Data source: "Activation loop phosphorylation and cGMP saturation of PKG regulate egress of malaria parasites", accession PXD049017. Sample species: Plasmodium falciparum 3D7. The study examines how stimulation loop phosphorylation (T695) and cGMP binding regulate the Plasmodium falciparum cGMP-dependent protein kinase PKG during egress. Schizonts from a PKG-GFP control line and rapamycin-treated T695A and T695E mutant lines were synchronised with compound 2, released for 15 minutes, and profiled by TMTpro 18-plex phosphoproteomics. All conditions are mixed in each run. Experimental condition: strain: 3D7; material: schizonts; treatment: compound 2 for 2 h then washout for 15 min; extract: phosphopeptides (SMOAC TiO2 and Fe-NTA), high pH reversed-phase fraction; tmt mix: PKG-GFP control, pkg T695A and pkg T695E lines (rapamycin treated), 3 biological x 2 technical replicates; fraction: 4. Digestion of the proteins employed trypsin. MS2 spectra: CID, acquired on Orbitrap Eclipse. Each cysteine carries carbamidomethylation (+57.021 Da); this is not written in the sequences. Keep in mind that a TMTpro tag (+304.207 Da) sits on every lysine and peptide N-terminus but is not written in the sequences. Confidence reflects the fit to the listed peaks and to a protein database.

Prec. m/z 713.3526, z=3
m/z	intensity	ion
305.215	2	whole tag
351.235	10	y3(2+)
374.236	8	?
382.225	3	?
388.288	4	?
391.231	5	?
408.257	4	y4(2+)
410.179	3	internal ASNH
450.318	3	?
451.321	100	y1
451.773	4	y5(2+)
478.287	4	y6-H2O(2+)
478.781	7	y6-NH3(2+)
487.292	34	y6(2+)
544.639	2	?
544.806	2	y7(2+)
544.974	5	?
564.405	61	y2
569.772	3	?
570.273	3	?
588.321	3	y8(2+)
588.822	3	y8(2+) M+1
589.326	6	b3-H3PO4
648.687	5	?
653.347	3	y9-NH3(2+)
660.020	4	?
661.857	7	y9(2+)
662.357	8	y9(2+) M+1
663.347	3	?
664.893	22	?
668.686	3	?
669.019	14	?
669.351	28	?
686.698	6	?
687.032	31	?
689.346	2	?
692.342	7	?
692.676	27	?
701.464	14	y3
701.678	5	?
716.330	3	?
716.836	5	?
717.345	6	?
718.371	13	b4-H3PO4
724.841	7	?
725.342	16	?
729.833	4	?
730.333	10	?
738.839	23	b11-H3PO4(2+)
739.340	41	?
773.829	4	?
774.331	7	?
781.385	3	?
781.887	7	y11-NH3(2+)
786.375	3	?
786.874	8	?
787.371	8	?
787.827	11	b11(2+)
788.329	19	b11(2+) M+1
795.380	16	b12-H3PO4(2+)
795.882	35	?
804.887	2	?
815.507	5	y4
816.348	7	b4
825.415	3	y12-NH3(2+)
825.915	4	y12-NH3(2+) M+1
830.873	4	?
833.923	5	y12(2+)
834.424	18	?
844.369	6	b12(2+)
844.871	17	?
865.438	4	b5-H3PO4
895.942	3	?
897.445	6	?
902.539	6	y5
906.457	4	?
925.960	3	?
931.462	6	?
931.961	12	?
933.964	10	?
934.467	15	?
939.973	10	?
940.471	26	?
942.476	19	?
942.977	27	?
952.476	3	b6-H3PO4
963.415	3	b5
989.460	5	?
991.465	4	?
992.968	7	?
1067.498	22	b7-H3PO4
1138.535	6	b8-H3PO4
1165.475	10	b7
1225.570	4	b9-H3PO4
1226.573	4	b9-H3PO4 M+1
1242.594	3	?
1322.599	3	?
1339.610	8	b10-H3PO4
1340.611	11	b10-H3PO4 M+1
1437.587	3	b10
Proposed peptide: S[Phospho]SQEFSDASNHIK (confidence 0.95)
Molecular formula: C76[13C]14H143N20[15N]4O33P; Calculated monoisotopic mass: 2137.0338 Da; Mass error: +1.0 ppm; Intensity explained: 46%; Cleavages seen: 10 of 12; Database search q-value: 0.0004; Organism: Plasmodium falciparum; Measured neutral mass: 2137.036 Da; Order not fixed by the main ion series: S2-E4